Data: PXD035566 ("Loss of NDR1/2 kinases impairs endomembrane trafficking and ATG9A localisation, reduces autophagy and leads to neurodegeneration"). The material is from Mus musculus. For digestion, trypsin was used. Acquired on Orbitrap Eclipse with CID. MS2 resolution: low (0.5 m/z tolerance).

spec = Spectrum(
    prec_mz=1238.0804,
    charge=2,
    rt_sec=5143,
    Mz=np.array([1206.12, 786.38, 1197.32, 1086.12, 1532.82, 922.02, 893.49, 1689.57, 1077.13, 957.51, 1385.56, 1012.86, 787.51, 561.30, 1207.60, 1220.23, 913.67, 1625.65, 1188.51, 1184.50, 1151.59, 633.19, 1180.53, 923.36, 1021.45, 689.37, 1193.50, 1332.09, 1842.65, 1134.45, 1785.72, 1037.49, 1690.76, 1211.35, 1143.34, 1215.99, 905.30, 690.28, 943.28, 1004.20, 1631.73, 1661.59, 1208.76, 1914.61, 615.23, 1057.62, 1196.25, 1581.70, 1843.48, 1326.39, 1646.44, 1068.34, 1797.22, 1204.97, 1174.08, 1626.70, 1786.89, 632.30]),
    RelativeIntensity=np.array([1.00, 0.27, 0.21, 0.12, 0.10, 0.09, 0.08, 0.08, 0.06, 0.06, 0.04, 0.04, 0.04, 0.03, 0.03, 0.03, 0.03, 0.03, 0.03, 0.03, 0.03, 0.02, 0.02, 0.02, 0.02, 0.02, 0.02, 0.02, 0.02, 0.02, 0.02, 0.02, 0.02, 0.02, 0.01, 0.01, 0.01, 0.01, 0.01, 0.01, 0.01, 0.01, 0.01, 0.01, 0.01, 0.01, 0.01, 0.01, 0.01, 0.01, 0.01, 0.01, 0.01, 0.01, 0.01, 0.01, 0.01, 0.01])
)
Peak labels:
y4 561.30
b5 633.19
y6 689.37
y7 786.38
y7+i 787.51
y16²⁺ 893.49
y17²⁺ 922.02
y8 923.36
y18²⁺ 957.51
y19²⁺ 1021.45
y20-H2O²⁺ 1077.13
y20²⁺ 1086.12
y10 1151.59
y12 1385.56
y13 1532.82
b15 1689.57
b15+i 1690.76
Match: [+42.0106]-M[+15.9949]DEQAGPGVFFSNNHPGAGGAK[+229.1629], probability 0.99
PTMs: acetylation on the N-terminus, oxidation on M1 and a TMT 6/10/11-plex tag on K22
Chemical formula: C104[13C]4H160N29[15N]O35S
Calculated monoisotopic mass: 2474.1488 Da
Error: -1.0 ppm
Backbone bonds with an ion: 12 of 21
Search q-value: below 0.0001
Organism: Mus musculus
Stretches of unproven order: M1-D2, P7-V9, F11-S12, G17-A18, G19-K22